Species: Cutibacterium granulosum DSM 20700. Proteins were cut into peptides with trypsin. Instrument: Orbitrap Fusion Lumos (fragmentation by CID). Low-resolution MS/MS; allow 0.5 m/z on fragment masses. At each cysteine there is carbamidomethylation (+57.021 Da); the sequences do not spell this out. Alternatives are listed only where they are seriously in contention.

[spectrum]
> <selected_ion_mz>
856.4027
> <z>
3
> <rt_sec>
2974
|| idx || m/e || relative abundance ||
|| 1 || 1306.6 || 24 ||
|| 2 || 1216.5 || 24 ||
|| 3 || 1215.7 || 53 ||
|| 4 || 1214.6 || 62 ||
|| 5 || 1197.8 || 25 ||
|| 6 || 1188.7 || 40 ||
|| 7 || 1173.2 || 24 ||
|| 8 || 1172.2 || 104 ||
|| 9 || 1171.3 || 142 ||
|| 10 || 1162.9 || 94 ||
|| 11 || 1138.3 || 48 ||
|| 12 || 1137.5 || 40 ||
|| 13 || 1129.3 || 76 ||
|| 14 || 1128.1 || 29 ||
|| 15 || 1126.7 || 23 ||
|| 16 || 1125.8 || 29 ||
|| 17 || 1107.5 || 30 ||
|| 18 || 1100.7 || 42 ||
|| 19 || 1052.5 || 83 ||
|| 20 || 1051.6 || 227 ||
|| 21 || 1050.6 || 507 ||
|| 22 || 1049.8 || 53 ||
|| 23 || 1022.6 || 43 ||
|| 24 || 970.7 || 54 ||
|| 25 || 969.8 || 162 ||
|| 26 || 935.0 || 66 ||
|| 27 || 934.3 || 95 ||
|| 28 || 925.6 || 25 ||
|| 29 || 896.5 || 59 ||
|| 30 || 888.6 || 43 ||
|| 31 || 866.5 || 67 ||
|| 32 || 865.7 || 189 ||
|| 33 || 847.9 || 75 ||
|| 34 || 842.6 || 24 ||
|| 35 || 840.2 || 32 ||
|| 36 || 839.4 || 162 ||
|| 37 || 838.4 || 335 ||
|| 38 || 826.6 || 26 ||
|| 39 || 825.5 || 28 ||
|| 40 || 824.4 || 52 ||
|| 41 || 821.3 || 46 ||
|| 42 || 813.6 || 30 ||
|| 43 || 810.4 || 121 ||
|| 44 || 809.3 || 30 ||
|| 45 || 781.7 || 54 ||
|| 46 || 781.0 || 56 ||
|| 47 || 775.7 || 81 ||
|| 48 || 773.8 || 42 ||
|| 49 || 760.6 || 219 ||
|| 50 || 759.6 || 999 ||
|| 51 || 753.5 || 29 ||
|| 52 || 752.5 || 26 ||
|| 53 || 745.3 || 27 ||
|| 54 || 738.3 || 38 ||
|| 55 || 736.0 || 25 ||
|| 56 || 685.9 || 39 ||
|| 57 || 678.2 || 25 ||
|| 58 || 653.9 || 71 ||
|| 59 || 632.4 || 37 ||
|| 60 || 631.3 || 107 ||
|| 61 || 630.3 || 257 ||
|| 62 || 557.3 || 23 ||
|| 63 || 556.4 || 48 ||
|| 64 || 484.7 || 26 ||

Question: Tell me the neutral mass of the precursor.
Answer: Computed: 2566.186 Da. Method: (m/z − 1.00728) × 3.

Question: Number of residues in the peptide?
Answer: 20 residues long.

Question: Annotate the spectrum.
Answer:
759.6  y11^2
1050.6  b9
838.4  b7
630.3  y4 or b5
1051.6  b9 13C
865.7  y13^2
969.8  y15^2 or b16^2
839.4  b7 13C
1171.3  y18^2
810.4  a7
934.3  y14^2
1214.6  y9
1215.7  y9 13C
685.9  y10^2
745.3  y5

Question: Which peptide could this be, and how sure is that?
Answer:
  IIENCAHPDFRPMLQDYYER	99%

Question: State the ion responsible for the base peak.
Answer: The annotation at m/z 759.6 is y11^2, which stands for the last 11 residues (FRPMLQDYYER), charge 2+.